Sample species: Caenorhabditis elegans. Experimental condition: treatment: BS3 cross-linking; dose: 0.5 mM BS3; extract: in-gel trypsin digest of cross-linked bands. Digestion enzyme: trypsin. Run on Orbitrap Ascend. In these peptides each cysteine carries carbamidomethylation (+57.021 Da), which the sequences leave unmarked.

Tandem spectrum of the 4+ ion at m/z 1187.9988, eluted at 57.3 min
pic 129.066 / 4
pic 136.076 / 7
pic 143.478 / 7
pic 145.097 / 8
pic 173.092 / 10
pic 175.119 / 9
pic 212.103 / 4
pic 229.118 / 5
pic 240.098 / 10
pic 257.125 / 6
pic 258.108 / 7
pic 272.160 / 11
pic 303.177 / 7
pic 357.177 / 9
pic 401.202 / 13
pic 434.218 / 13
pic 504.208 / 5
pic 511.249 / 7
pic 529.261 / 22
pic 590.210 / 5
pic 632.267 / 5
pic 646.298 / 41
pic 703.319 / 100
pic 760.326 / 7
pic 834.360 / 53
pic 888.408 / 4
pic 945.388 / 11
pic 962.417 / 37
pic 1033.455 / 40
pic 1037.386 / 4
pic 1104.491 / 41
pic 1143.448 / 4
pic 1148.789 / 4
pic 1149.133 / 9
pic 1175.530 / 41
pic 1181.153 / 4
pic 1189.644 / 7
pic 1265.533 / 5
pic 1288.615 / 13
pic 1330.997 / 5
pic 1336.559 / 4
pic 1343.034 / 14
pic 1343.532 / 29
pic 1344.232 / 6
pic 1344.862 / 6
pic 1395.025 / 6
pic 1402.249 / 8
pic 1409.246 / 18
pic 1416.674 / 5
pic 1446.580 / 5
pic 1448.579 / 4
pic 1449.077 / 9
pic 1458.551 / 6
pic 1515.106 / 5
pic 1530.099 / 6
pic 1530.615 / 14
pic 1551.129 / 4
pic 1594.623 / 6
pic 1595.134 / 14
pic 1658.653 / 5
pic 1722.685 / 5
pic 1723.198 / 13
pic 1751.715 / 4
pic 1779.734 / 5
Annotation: y1 = 175.119; y2 = 303.177; y3 = 434.218; y5 = 646.298; y6 = 703.319; y7 = 834.360; y8 = 962.417; y9 = 1033.455; y10 = 1104.491; y11 = 1175.530; y12 = 1288.615; b2 = 173.092; b3 = 272.160; b4 = 401.202; b5 = 529.261; b8 = 888.408; b11 = 1265.533; b12 = 1336.559; b22(2+) = 1343.034; y8-NH3 = 945.388; b5-H2O = 511.249; a2 = 145.097; internal VE = 229.118; internal EQ-H2O = 240.098; internal EQ = 258.108; internal VEQ = 357.177; internal PFDDD = 590.210; Y immonium = 136.076; b22(2+)+i = 1343.532
Top hit: TAVEQPFDDDFANDYYDEDRYDP(ox)NYEQQ(deam)LAAAQMGPDMQR
Confidence: good, 90%
Mods: oxidation on P23 and deamidation on Q28; Elemental formula: C203H286N52O77S2; Precursor mass error: +3.3 ppm; Matched intensity: 72%; Source protein: Condensin complex subunit dpy-26 (dpy-26, G5EGE9); Protein positions: 918-957; Taxon: Caenorhabditis elegans; Stretches of unproven order: T1-A2, P6-D8, D9-F11, N13-D22, P23-Q28, P36-D37